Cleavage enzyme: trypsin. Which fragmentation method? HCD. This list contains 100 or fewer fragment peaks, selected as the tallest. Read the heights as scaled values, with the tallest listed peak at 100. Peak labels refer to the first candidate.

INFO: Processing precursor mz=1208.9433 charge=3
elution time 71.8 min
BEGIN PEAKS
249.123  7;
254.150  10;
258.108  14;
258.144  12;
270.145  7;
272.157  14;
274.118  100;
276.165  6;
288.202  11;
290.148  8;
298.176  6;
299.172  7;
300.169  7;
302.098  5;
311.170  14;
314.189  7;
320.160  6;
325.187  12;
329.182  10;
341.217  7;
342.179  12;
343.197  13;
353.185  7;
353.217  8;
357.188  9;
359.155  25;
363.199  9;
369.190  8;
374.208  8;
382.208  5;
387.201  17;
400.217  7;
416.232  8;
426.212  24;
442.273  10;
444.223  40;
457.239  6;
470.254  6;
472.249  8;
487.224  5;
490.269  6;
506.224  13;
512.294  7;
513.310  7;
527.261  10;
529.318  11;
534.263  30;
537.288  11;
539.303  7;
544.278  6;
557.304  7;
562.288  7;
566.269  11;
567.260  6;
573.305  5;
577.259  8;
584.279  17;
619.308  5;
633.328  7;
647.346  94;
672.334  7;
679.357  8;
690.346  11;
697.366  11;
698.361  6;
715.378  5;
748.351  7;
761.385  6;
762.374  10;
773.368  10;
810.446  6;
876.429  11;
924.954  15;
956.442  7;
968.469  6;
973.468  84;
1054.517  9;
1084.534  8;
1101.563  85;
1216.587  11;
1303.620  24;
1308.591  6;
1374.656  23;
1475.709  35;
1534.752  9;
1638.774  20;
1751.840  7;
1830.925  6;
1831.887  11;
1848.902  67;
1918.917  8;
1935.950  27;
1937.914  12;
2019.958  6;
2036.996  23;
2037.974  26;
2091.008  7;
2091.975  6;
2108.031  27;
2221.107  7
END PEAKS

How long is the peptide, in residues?
Residue count: 34.

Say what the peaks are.
276.165 y2, 363.199 y3, 534.263 y5, 647.346 y6, 762.374 y7, 973.468 y9, 1101.563 y10, 1216.587 y11, 1303.620 y12, 1374.656 y13, 1475.709 y14, 1638.774 y15, 1751.840 y16, 1848.902 y17, 924.954 y17^2, 1935.950 y18, 968.469 y18^2, 2036.996 y19, 2108.031 y20, 1054.517 y20^2, 2221.107 y21, 1534.752 y29^2, 274.118 b2, 387.201 b3, 444.223 b4, 557.304 b5, 715.378 b7, 956.442 y9-NH3, 1084.534 y10-NH3, 1831.887 y17-NH3, 1918.917 y18-NH3, 2019.958 y19-NH3, 2091.008 y20-NH3, 369.190 b3-H2O, 426.212 b4-H2O, 539.303 b5-H2O, 697.366 b7-H2O, 810.446 b8-H2O, 416.232 a4, 249.123 internal FT, 258.108 internal EQ, 258.144 internal GIS, 298.176 internal SPL, 300.169 internal WL, 320.160 internal AFT, 329.182 internal GISA, 343.197 internal SALA, 357.188 internal WLG, 359.155 internal TEQ, 374.208 internal PLY, 506.224 internal FTEQ

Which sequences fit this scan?
1. SWLGISALAFTEQIATSPLYTASDKPNDIGNSTR: 0.99

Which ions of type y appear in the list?
y2, y3, y5, y6, y7, y9, y10, y11, y12, y13, y14, y15, y16, y17, y18, y19, y20, y21 and y29.

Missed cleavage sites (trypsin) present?
Count: 0.

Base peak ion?
For m/z 274.118, the assignment is b2: the first 2 residues (SW), charge 1+.